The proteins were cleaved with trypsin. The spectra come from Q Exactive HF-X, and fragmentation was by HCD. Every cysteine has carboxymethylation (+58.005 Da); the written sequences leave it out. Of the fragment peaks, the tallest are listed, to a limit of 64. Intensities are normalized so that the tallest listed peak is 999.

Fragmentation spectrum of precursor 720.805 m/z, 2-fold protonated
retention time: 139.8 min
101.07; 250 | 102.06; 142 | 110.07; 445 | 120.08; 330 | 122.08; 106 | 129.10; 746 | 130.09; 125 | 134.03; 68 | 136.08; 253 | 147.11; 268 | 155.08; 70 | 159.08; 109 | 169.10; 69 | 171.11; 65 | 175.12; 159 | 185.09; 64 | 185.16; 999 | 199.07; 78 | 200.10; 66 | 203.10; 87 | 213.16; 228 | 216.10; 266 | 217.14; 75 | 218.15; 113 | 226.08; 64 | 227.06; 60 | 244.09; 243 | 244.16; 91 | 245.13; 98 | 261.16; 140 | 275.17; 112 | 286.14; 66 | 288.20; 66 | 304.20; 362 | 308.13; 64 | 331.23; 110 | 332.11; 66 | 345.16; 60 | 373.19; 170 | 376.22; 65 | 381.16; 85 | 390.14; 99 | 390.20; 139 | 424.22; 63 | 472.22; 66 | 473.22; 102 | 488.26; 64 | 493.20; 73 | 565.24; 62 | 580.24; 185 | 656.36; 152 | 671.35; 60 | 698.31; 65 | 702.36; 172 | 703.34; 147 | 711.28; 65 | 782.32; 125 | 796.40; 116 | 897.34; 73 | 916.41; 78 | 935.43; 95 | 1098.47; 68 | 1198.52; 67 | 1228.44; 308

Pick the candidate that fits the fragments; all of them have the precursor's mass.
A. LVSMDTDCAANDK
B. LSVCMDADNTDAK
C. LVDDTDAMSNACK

(C)
Counting the matched b and y ions gives 3 for A, 2 for B and 9 for C.

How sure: very high
Peak annotations:
* 129.10 = y1-H2O
* 130.09 = y1-NH3
* 147.11 = y1
* 185.16 = a2
* 213.16 = b2
* 308.13 = y2
* 332.11 = internal DDT
* 493.20 = y4
* 580.24 = y5
* 711.28 = y6
* 782.32 = y7
* 897.34 = y8
* 1228.44 = y11